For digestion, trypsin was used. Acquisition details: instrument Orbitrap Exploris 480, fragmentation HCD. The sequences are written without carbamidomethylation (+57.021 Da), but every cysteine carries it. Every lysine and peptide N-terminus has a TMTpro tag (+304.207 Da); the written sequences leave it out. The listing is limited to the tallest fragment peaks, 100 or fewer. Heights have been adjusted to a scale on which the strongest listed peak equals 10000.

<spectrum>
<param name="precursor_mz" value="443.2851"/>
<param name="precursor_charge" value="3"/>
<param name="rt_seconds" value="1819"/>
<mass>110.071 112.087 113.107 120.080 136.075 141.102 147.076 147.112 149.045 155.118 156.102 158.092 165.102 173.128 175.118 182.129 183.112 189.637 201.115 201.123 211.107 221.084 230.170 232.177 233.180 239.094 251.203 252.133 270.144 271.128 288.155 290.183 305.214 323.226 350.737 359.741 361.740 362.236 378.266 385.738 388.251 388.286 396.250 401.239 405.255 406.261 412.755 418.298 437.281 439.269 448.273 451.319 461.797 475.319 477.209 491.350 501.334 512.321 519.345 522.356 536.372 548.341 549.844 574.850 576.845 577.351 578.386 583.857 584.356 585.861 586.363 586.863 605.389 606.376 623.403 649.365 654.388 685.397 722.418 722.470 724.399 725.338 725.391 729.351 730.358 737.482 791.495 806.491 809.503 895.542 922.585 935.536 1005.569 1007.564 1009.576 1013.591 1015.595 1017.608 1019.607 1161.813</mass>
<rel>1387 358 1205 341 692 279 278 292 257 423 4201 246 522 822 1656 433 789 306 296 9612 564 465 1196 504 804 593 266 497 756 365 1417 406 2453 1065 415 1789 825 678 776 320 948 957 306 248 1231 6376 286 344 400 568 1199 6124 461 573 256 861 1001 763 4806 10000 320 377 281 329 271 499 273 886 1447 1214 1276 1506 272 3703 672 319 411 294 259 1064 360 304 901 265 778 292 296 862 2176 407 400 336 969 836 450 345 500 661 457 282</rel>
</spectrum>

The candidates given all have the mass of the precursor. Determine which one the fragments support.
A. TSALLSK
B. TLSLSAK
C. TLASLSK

B, that is, TLSLSAK. Matched b and y ion counts: 4 for A, 12 for B and 7 for C.

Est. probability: 95%
Peak assignments: 522.356 y2 | 406.261 b1 | 451.319 y1 | 519.345 b2 | 606.376 b3 | 305.214 cleaved tag | 809.503 y5 | 288.155 internal-SLS | 405.255 y5(2+) | 722.470 y4 | 501.334 b2-H2O | 806.491 b5 | 491.350 a2 | 361.740 y4(2+) | 378.266 a1 | 270.144 internal-SLS-H2O | 461.797 y6(2+) | 437.281 prec-H2O(3+) | 922.585 y6 | 396.250 y5-H2O(2+) | 791.495 y5-H2O | 578.386 a3 | 401.239 internal-LSLS